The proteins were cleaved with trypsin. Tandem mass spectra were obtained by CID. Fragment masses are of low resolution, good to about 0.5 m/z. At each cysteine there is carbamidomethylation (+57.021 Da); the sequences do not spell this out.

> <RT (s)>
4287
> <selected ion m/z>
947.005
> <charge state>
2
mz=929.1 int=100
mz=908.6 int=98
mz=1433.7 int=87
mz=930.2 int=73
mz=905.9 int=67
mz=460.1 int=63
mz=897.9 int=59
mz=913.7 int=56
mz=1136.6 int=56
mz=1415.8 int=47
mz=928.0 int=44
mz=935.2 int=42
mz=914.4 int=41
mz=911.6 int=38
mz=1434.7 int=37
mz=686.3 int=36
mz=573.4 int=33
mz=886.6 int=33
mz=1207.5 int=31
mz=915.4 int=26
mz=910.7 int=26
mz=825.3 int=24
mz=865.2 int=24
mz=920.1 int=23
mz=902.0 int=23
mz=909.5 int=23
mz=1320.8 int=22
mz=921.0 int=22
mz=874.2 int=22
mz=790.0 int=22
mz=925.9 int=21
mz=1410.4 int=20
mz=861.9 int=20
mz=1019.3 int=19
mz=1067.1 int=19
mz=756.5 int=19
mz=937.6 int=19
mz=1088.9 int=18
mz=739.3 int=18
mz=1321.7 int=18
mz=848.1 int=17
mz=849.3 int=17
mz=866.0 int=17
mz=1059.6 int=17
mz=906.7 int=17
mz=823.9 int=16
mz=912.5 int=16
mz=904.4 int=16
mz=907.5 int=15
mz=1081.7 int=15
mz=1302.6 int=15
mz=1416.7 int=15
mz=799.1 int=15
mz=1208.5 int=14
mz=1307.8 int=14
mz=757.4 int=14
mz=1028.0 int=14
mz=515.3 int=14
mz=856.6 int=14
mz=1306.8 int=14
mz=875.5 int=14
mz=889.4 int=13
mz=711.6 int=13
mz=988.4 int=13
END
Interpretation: VVMLGSVAGEYTLLPESK
ID confidence: strong
Alternative assignments: n/a
Mods: none
Theoretical neutral mass: 1891.9965 Da
Precursor neutral mass: 1891.995 Da
Stretches of unproven order: M3-S6, G9-L13, P15-K18
Marked peaks:
* 460.1 = y4
* 573.4 = y5
* 686.3 = y6 or b7
* 739.3 = b8-H2O
* 757.4 = b8
* 848.1 = y16++
* 897.9 = y17++
* 1136.6 = y10
* 1207.5 = y11
* 1208.5 = y11 M+1
* 1302.6 = b13-H2O
* 1306.8 = y12
* 1307.8 = y12 M+1
* 1320.8 = b13
* 1321.7 = b13 M+1
* 1433.7 = b14
* 1434.7 = b14 M+1